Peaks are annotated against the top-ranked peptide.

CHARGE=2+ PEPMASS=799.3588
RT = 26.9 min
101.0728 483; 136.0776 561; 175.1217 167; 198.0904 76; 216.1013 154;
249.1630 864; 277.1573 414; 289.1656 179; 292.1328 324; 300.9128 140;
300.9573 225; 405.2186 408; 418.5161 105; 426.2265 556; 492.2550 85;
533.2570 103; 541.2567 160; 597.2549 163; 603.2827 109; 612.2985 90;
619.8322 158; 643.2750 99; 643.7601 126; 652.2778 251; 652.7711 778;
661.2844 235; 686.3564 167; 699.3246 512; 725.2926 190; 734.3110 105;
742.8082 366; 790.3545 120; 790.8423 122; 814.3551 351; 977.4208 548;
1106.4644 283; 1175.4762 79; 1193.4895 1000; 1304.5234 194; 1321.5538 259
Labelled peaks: 175.12 y1 +R, 289.17 y2 +N, 426.23 y3 +H, 541.26 y4 +D, 612.30 y5 +A, 699.32 y6 +S, 814.36 y7 +D, 977.42 y8 +Y, 1106.46 y9 +E, 1193.49 y10 +S, 597.25 y10 2+, 1321.55 y11 +Q, 661.28 y11 2+, 742.81 y12 2+ +Y, 277.16 b2 +IY, 405.22 b3 +Q, 492.26 b4 +S, 1175.48 y10-H2O, 1304.52 y11-NH3, 652.28 y11-H2O 2+, 652.77 y11-NH3 2+, 734.31 y12-NH3 2+, 603.28 b5-H2O, 249.16 a2, 790.35 precursor-H2O 2+, 790.84 precursor-NH3 2+, 198.09 internal-QS-H2O, 216.10 internal-QS, 292.13 internal-YQ, 101.07 Q immonium, 136.08 Y immonium
Candidates:
#1 IYQSEYDSADHNR	99%
Molecular formula: C67H96N20O26; Theoretical neutral mass: 1596.6805 Da; Intensity explained: 88%; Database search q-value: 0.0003; Protein match: Glutaminase (glsA, A0A1D2KID4); Residues: 151-163; Precursor neutral mass: 1596.703 Da

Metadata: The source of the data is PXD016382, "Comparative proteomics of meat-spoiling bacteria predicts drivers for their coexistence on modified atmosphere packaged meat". Conditions of this sample: material: bacterial cells; medium: meat simulation medium; time: exponential growth phase. The proteins underwent trypsin digestion. These are HCD spectra acquired on Q Exactive HF-X.